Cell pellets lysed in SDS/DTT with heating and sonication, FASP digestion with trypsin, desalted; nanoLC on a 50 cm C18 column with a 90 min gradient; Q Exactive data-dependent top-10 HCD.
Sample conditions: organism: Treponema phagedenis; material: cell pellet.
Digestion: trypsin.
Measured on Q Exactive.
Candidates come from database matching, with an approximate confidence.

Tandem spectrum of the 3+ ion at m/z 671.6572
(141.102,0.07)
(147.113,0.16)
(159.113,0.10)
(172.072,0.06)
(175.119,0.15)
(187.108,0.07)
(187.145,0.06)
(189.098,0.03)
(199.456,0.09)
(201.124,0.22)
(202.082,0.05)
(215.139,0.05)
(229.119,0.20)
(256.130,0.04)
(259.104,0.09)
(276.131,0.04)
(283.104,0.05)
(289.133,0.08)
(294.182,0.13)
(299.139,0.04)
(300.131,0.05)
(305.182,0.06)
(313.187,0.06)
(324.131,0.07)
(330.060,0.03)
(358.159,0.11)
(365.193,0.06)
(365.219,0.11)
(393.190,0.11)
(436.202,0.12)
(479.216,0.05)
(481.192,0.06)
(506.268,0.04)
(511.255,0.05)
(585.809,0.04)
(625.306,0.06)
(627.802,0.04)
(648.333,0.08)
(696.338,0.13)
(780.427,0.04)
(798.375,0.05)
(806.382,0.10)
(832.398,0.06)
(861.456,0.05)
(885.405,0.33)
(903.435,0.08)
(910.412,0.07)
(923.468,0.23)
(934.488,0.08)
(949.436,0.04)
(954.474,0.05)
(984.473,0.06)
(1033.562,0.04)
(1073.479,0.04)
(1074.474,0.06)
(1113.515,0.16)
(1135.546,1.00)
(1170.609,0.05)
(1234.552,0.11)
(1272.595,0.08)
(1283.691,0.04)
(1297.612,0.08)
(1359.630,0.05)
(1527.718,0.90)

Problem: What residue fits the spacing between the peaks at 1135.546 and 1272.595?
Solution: The match is histidine (H): gap 137.049, residue mass 137.059.

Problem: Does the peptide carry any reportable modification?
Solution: No, there is none to report.

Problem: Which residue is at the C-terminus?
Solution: It is lysine (K).

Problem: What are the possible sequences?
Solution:
1. VSNGQPASHPDNIAMEAFK | 99%

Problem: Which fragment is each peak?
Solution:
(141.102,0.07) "?"
(147.113,0.16) "y1"
(159.113,0.10) "a2"
(172.072,0.06) "NG internal"
(175.119,0.15) "?"
(187.108,0.07) "b2"
(187.145,0.06) "?"
(189.098,0.03) "?"
(199.456,0.09) "?"
(201.124,0.22) "?"
(202.082,0.05) "SN internal"
(215.139,0.05) "?"
(229.119,0.20) "?"
(256.130,0.04) "PAS internal"
(259.104,0.09) "SNG internal"
(276.131,0.04) "?"
(283.104,0.05) "?"
(289.133,0.08) "?"
(294.182,0.13) "y2"
(299.139,0.04) "?"
(300.131,0.05) "NGQ internal"
(305.182,0.06) "?"
(313.187,0.06) "?"
(324.131,0.07) "?"
(330.060,0.03) "?"
(358.159,0.11) "?"
(365.193,0.06) "?"
(365.219,0.11) "y3"
(393.190,0.11) "PASH internal"
(436.202,0.12) "?"
(479.216,0.05) "?"
(481.192,0.06) "?"
(506.268,0.04) "?"
(511.255,0.05) "PDNIA internal"
(585.809,0.04) "?"
(625.306,0.06) "y5"
(627.802,0.04) "y11-H2O++"
(648.333,0.08) "?"
(696.338,0.13) "y6"
(780.427,0.04) "?"
(798.375,0.05) "?"
(806.382,0.10) "?"
(832.398,0.06) "?"
(861.456,0.05) "?"
(885.405,0.33) "?"
(903.435,0.08) "?"
(910.412,0.07) "?"
(923.468,0.23) "y8"
(934.488,0.08) "?"
(949.436,0.04) "?"
(954.474,0.05) "?"
(984.473,0.06) "?"
(1033.562,0.04) "?"
(1073.479,0.04) "?"
(1074.474,0.06) "?"
(1113.515,0.16) "?"
(1135.546,1.00) "y10"
(1170.609,0.05) "?"
(1234.552,0.11) "?"
(1272.595,0.08) "y11"
(1283.691,0.04) "?"
(1297.612,0.08) "?"
(1359.630,0.05) "y12"
(1527.718,0.90) "y14"

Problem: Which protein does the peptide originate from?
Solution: TRAP transporter solute receptor, DctP family (FUT82_00205, A0A0B7H2K0, Treponema phagedenis), residues 34 to 52.

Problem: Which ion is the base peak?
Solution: m/z: 1135.546 | Ion: y10 | Description: the last 10 residues (PDNIAMEAFK), charge 1+